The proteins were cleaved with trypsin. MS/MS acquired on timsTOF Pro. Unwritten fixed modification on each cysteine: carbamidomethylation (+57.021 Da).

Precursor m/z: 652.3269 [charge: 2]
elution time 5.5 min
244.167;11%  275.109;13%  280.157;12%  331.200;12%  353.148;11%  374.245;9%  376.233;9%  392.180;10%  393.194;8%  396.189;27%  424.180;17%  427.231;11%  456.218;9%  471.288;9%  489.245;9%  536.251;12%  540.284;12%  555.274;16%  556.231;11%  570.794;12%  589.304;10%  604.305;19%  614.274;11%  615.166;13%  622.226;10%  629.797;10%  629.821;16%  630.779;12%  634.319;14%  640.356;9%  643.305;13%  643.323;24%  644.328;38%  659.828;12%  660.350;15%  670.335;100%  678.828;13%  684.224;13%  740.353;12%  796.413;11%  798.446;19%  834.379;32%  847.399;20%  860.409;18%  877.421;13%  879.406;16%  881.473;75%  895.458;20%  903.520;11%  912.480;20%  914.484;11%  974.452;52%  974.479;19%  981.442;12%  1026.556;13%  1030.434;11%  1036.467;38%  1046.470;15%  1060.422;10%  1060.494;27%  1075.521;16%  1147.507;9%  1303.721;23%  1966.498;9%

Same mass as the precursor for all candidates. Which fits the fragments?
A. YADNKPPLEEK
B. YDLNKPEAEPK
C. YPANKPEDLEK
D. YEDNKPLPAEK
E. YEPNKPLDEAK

B

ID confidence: 99%
Peak labels:
  244.167 y(2)
  670.335 y(6)
  798.446 y(7)
  912.480 y(8)
  570.794 y(10)^2
  392.180 b(3)
  634.319 b(5)
  860.409 b(7)
  1060.494 b(9)
  555.274 y(5)-H2O
  895.458 y(8)-NH3
  643.323 prec-H2O^2